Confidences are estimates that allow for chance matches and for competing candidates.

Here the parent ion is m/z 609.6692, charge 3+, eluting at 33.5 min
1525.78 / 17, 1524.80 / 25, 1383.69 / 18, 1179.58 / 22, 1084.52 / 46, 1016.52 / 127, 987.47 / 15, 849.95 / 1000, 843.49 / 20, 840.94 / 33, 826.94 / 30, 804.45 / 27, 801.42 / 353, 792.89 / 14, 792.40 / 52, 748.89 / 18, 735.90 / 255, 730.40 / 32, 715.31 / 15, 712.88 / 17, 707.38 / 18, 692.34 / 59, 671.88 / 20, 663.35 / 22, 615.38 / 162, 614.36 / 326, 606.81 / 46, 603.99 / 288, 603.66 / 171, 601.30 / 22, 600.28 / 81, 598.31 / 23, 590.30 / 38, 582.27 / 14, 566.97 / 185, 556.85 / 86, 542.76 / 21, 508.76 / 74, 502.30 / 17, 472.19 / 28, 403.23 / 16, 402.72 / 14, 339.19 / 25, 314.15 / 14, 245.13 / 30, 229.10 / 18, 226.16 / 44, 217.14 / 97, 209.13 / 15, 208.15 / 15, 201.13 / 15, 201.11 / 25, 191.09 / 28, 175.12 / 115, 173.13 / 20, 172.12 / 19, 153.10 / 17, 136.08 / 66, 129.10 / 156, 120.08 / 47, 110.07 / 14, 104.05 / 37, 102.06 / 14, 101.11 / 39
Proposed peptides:
- KPMGADDRIIDIVLDR - confident
PTMs: none
Precursor mass error: +7.5 ppm
Intensity explained: 75%
Source protein: Sirohydrochlorin cobaltochelatase (cbiX, P61819)
Neutral mass: 1825.986 Da
Fragment assignments:
1525.78 / 17 [unknown], 1524.80 / 25 [unknown], 1383.69 / 18 [unknown], 1179.58 / 22 [unknown], 1084.52 / 46 [unknown], 1016.52 / 127 [unknown], 987.47 / 15 [unknown], 849.95 / 1000 [y15++], 843.49 / 20 [y7], 840.94 / 33 [y15-H2O++], 826.94 / 30 [b15++], 804.45 / 27 [unknown], 801.42 / 353 [y14++], 792.89 / 14 [unknown], 792.40 / 52 [unknown], 748.89 / 18 [unknown], 735.90 / 255 [y13++], 730.40 / 32 [unknown], 715.31 / 15 [b7], 712.88 / 17 [b13++], 707.38 / 18 [y12++], 692.34 / 59 [unknown], 671.88 / 20 [y11++], 663.35 / 22 [b12++], 615.38 / 162 [y5], 614.36 / 326 [y10++], 606.81 / 46 [b11++], 603.99 / 288 [prec-NH3+++], 603.66 / 171 [prec-H2O+++], 601.30 / 22 [unknown], 600.28 / 81 [b6], 598.31 / 23 [unknown], 590.30 / 38 [unknown], 582.27 / 14 [b6-H2O], 566.97 / 185 [y15+++], 556.85 / 86 [y9++], 542.76 / 21 [unknown], 508.76 / 74 [unknown], 502.30 / 17 [y4], 472.19 / 28 [internal PMGAD], 403.23 / 16 [y3], 402.72 / 14 [unknown], 339.19 / 25 [b3-H2O], 314.15 / 14 [unknown], 245.13 / 30 [unknown], 229.10 / 18 [internal PM], 226.16 / 44 [b2], 217.14 / 97 [unknown], 209.13 / 15 [b2-NH3], 208.15 / 15 [b2-H2O], 201.13 / 15 [unknown], 201.11 / 25 [internal PM-CO], 191.09 / 28 [unknown], 175.12 / 115 [y1], 173.13 / 20 [unknown], 172.12 / 19 [unknown], 153.10 / 17 [unknown], 136.08 / 66 [unknown], 129.10 / 156 [unknown], 120.08 / 47 [unknown], 110.07 / 14 [unknown], 104.05 / 37 [imm. M], 102.06 / 14 [unknown], 101.11 / 39 [a1]

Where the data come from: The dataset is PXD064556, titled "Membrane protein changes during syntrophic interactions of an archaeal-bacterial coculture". The study covers Nitratidesulfovibrio vulgaris str. Hildenborough and Methanococcus maripaludis S2. Experimental condition: material: whole cells; medium: CCMA medium, anaerobic, 37 °C; time: stationary phase. The enzyme used for digestion was trypsin. Instrument: Orbitrap Exploris 480, HCD.